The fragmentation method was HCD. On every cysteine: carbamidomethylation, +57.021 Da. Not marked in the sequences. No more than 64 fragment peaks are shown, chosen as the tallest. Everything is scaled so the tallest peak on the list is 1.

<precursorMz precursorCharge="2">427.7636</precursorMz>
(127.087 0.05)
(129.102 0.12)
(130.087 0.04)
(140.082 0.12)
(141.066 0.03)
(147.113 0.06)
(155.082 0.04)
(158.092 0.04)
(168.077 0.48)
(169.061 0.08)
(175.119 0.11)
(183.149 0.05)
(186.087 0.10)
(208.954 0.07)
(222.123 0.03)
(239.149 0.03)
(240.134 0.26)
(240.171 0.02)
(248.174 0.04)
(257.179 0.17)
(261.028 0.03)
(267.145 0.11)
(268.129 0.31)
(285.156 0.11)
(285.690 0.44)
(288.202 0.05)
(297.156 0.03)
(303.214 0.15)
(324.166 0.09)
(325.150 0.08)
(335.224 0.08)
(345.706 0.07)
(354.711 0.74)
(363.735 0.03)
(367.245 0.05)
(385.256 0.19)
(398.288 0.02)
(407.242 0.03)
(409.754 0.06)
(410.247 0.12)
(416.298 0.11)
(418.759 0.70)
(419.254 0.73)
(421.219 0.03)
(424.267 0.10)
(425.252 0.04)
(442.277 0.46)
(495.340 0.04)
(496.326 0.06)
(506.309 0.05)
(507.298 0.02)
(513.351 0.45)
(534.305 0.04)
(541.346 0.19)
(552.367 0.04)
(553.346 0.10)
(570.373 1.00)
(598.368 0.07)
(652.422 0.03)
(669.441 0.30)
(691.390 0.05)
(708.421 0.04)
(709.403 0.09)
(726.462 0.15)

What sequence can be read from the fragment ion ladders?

The precursor ion at m/z 427.7636 carries charge 2+, so its neutral mass is 853.513 Da.

y ions, from the C-terminus, starting at water plus a proton (19.018):
y1 147.113: +128.095 = K
y2 303.214: +156.101 = R
y3 416.298: +113.084 = L/I
y4 513.351: +97.053 = P
y5 570.373: +57.022 = G
y6 669.441: +99.068 = V
y7 726.462: +57.021 = G
How far from the last y ion to MH+? 128.06 = Q

Here is the b series, read from the N-terminus and starting from a proton (1.007):
b2 186.087: +185.080 = tentatively A + N, or G + Q, order unknown
b3 285.156: +99.069 = V
b(n) 708.421: +423.265 = a gap (residues unknown)
Whole peptide (MH+, less water) minus the last b ion: 128.09 = K

Result: QGVGPIRK, 853.513 Da (calculated). Note that the steps do not separate L from I.

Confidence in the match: high
Ion assignments:
- 147.113: y1
- 303.214: y2
- 416.298: y3
- 513.351: y4
- 257.179: y4²⁺
- 570.373: y5
- 285.690: y5²⁺
- 669.441: y6
- 335.224: y6²⁺
- 726.462: y7
- 363.735: y7²⁺
- 186.087: b2
- 285.156: b3
- 708.421: b7
- 354.711: b7²⁺
- 129.102: y1-H2O
- 130.087: y1-NH3
- 398.288: y3-H2O
- 495.340: y4-H2O
- 496.326: y4-NH3
- 553.346: y5-NH3
- 168.077: b2-H2O
- 169.061: b2-NH3
- 267.145: b3-H2O
- 268.129: b3-NH3
- 324.166: b4-H2O
- 325.150: b4-NH3
- 421.219: b5-H2O
- 534.305: b6-H2O
- 691.390: b7-NH3
- 345.706: b7-H2O²⁺
- 158.092: a2
- 418.759: precursor-H2O²⁺
- 419.254: precursor-NH3²⁺
- 127.087: int. GP-CO
- 155.082: int. GP
- 367.245: int. PIR
- 424.267: int. GPIR